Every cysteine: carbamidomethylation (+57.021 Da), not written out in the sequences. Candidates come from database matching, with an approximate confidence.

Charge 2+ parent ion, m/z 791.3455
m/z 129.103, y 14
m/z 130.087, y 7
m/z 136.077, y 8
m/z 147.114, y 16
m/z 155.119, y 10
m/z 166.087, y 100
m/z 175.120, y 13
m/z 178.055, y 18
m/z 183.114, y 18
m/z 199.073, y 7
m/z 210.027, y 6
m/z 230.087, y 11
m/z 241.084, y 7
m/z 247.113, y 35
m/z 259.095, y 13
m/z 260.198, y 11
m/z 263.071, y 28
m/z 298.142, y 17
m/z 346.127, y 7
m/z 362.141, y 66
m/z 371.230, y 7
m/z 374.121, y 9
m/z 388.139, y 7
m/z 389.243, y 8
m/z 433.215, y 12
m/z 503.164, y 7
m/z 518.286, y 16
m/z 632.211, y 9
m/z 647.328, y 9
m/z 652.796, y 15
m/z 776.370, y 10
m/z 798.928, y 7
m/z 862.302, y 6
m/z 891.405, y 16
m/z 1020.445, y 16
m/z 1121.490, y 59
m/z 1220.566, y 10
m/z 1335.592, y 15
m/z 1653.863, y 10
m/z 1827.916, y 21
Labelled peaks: 147.11 = y1, 260.20 = y2, 389.24 = y3, 518.29 = y4, 647.33 = y5, 776.37 = y6, 891.41 = y7, 1020.45 = y8, 1121.49 = y9, 1220.57 = y10, 1335.59 = y11, 247.11 = b2, 362.14 = b3, 129.10 = y1-H2O, 130.09 = y1-NH3, 371.23 = y3-H2O, 183.11 = b2-CH4SO, 298.14 = b3-CH4SO, 241.08 = internal EE-H2O, 259.10 = internal EE, 263.07 = internal M[Oxidation]D, 346.13 = internal TED, 374.12 = internal EDE, 388.14 = internal EEE, 503.16 = internal EDEE
Putative IDs:
#1 VM[Oxidation]DVTEDEEEEIK 99%
Modified residues: oxidation on M2
Chemical formula: C64H104N14O30S
Calculated mass: 1580.6763 Da
Share of listed intensity explained: 63%
Backbone bonds with an ion: 11 of 12
Neutral mass: 1580.676 Da
Residues whose order the peaks leave open: V1-M2

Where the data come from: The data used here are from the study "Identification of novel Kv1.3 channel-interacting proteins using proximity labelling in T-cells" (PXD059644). Sample from Homo sapiens. Proximity-labelling proteomics to find proteins interacting with the Kv1.3 potassium channel in Jurkat T cells. TurboID was fused to the N or C terminus of Kv1.3, or to a C-terminal fusion lacking the PDZ-binding motif, and stably expressed. Biotinylated proteins (streptavidin pull-down) and whole-cell proteomes were compared with untransduced control cells (n=3 per group). Recorded for this sample: strain: Jurkat clone E6-1; material: cells; medium: RPMI-1640 with 10% FBS. Protein digestion was performed with trypsin. Instrument used: Q Exactive. Fragment peaks have been charge-reduced to 1+ wherever their charge could be determined.